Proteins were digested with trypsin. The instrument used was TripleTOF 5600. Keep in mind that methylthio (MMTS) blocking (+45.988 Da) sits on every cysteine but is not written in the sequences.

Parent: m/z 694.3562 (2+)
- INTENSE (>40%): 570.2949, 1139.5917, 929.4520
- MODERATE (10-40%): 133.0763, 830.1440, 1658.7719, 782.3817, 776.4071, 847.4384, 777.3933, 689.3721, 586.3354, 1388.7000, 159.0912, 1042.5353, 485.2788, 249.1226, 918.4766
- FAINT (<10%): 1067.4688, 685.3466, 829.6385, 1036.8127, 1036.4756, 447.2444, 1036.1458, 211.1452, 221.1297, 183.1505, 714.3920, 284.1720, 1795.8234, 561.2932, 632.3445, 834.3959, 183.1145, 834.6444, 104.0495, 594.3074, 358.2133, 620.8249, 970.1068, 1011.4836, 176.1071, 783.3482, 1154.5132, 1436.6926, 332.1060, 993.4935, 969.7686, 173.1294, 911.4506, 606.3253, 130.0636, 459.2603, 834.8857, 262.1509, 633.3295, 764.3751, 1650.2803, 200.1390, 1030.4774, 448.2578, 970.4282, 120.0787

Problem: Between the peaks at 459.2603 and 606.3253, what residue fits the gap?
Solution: The step is 147.0650; phenylalanine (F) has residue mass 147.0684 and matches it.

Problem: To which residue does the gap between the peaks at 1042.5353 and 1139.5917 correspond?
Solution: Gap: 97.0564 | Match: proline (P) | Residue mass: 97.0528

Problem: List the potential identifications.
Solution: FTPLFSTFYHK [99%]

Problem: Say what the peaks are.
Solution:
* 284.17 = y2
* 447.24 = y3
* 594.31 = y4
* 782.38 = y6
* 929.45 = y7
* 1042.54 = y8
* 1139.59 = y9
* 570.29 = y9²⁺
* 620.82 = y10²⁺
* 249.12 = b2
* 459.26 = b4
* 606.33 = b5
* 764.38 = y6-H2O
* 911.45 = y7-H2O
* 561.29 = y9-H2O²⁺
* 776.41 = b7-H2O
* 221.13 = a2
* 685.35 = precursor-H2O²⁺
* 183.15 = int(PL-CO)
* 211.15 = int(PL)
* 358.21 = int(PLF)
* 120.08 = F immonium

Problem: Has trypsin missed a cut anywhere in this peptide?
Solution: The peptide contains none.

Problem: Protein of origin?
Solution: Dynein, putative (Tb11.01.5910, Q382A7), residues 409 to 419.